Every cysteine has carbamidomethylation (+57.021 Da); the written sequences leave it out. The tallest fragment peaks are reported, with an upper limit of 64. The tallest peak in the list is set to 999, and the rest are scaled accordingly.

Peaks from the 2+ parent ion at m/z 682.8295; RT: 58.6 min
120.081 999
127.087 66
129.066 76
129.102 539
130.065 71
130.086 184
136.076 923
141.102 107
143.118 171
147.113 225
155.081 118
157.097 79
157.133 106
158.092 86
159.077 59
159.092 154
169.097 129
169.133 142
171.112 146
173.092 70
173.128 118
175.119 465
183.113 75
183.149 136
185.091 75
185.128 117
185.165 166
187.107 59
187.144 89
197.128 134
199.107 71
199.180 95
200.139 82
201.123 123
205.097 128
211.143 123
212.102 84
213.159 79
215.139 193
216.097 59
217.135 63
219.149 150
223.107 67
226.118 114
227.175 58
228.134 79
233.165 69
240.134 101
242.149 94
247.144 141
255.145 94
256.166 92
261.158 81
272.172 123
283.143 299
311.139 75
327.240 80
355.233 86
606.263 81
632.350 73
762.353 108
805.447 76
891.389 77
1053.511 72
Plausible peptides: {"FGVGLEGVAACER": "70%", "none of these": "30%"}
Interpreted peaks: 175.12: y1 | 606.26: y5 | 762.35: y7 | 891.39: y8 | 205.10: b2 | 158.09: y1-17 | 228.13: internal-GVA | 242.15: internal-VAA | 120.08: imm(F)

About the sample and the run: Long-term metaproteomics, resolved with metagenomes, was combined with ex situ kinetic tests to study the ecophysiology of a nitrous oxide (N2O)-emitting wastewater treatment plant community across seasons. The aim was to find the environmental and operational triggers of nitrification imbalance that lead to N2O emissions. Runs are activated sludge biomass samples collected over time. Recorded for this sample: organism: wastewater treatment plant microbial community; extract: total protein, tryptic peptides. Digestion enzyme: trypsin. Precursors were fragmented using HCD; instrument: Q Exactive Plus.